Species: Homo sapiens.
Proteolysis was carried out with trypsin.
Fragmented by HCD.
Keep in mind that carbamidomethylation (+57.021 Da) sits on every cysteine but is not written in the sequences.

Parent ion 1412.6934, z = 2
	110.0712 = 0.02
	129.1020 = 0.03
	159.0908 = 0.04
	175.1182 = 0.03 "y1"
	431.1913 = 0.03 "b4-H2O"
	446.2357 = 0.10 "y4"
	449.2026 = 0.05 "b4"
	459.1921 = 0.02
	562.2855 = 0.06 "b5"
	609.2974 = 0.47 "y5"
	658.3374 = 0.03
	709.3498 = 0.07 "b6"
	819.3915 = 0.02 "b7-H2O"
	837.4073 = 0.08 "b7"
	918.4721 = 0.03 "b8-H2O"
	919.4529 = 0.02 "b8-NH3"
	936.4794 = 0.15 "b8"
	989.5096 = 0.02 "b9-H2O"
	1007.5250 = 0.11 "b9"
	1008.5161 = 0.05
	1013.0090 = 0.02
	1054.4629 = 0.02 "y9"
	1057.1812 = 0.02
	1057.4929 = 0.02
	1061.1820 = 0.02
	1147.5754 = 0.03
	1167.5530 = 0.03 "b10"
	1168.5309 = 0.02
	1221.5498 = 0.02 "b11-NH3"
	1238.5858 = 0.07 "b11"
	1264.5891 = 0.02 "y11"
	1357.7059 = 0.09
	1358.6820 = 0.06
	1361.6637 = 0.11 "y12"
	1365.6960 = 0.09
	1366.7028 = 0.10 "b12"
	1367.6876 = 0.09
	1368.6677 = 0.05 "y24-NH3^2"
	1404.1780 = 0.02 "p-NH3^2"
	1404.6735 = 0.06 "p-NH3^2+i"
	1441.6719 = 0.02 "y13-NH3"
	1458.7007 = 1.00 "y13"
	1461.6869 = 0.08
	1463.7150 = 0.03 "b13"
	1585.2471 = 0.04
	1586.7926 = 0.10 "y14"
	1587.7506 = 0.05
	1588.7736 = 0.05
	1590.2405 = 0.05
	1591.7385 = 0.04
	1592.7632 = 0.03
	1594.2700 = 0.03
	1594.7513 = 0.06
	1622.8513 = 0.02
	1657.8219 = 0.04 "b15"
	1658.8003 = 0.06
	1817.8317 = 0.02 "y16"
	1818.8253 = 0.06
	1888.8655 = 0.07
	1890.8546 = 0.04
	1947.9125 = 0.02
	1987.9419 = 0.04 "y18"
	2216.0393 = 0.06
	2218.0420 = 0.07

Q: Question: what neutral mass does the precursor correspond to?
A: Evaluating 2 × (m/z − 1.00728) gives 2823.372 Da.

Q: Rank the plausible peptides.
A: {"AFTELFQVACAKPPPLGLCDYPSSR": 0.99}

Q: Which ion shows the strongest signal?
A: What appears at m/z 1458.7007 is y13, namely the last 13 residues (PPPLGLCDYPSSR), charge 1+.

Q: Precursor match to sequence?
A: The error is -0.1 ppm relative to the theoretical m/z of 1412.6935.

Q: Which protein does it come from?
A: Tubulin--tyrosine ligase-like protein 12 (TTLL12, Q14166), residues 554 to 578.